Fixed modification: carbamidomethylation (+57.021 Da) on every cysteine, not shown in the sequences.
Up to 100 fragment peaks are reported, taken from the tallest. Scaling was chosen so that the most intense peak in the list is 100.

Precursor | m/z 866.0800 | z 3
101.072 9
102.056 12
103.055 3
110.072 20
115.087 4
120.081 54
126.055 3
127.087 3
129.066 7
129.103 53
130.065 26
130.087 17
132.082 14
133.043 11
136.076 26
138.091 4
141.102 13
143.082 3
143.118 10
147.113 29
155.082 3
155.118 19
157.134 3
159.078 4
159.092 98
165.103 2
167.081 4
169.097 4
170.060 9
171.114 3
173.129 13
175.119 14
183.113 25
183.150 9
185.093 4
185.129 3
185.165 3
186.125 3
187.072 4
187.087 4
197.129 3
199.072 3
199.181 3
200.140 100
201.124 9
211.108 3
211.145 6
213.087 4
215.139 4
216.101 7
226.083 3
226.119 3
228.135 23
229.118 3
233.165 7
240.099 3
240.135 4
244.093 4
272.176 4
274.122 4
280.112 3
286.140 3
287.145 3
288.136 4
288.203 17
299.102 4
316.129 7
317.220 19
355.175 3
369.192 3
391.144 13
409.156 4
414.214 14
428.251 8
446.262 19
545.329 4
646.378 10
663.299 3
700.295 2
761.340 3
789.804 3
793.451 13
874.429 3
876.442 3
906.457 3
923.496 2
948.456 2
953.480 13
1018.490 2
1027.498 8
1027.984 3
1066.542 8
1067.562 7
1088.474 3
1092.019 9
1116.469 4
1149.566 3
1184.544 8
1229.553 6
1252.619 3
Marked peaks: immonium E at 102.056, immonium F at 120.081, y1-H2O at 129.103, y1-NH3 at 130.087, immonium C(cam) at 133.043, GI-CO internal at 143.118, y1 at 147.113, EG-CO internal at 159.078, immonium W at 159.092, GI internal at 171.114, TV-CO internal at 173.129, TV-H2O internal at 183.113, EG internal at 187.072, a2 at 200.140, TV internal at 201.124, b2-NH3 at 211.108, b2 at 228.135, VE internal at 229.118, LC internal at 274.122, VEG internal at 286.140, TW internal at 288.136, WE internal at 316.129, y3 at 317.220, CFT-H2O internal at 391.144, CFT internal at 409.156, b3 at 414.214, y4-H2O at 428.251, y4 at 446.262, y5 at 545.329, y6 at 646.378, y7 at 793.451, y8 at 953.480, y17-H2O²⁺ at 1018.490, y17²⁺ at 1027.498, y18²⁺ at 1092.019
Possible identities:
- NLWEANDRN(+0.98)ETWLCFTVEGIK [tentative]
- NLWEAN(+0.98)DRNETWLCFTVEGIK [doubtful]
- NLWEANDRNETWLCFTVEGIK with an M+1 precursor [doubtful]
Source protein: DNA dC->dU-editing enzyme APOBEC-3C (APOBEC3C, Q9NRW3)

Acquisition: Taxonomy: Homo sapiens. The sample: material: peripheral blood mononuclear cells; treatment: inflammatory stimulation; extract: nuclear proteins; method: Q Exactive LC-MS/MS. Digest: trypsin. Fragmentation type: HCD.